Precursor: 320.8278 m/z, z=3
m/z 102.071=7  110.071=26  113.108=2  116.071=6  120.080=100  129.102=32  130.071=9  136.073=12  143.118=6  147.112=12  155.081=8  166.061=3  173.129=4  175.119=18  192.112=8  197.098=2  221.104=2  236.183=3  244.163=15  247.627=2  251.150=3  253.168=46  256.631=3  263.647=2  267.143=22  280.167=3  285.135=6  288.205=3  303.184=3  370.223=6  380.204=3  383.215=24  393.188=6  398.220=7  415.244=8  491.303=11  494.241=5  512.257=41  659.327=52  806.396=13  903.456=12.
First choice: GPFFEHAR, 0.99
Modifications: none | Elemental formula: C45H61N13O11 | Monoisotopic mass: 959.4613 Da | Precursor error: +0.2 ppm | Explained intensity: 56% | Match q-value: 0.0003 | Neutral mass: 959.462 Da
Peak assignments:
m/z 102.071=7[n/a]  110.071=26[Imm-H]  113.108=2[n/a]  116.071=6[n/a]  120.080=100[Imm-F]  129.102=32[n/a]  130.071=9[n/a]  136.073=12[n/a]  143.118=6[n/a]  147.112=12[n/a]  155.081=8[b_2]  166.061=3[n/a]  173.129=4[n/a]  175.119=18[y_1]  192.112=8[y_3++]  197.098=2[n/a]  221.104=2[n/a]  236.183=3[n/a]  244.163=15[n/a]  247.627=2[y_4-H2O++]  251.150=3[n/a]  253.168=46[n/a]  256.631=3[y_4++]  263.647=2[n/a]  267.143=22[n/a]  280.167=3[n/a]  285.135=6[n/a]  288.205=3[n/a]  303.184=3[n/a]  370.223=6[n/a]  380.204=3[n/a]  383.215=24[y_3]  393.188=6[n/a]  398.220=7[n/a]  415.244=8[n/a]  491.303=11[n/a]  494.241=5[y_4-H2O]  512.257=41[y_4]  659.327=52[y_5]  806.396=13[y_6]  903.456=12[y_7].

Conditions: Protein digestion was performed with trypsin.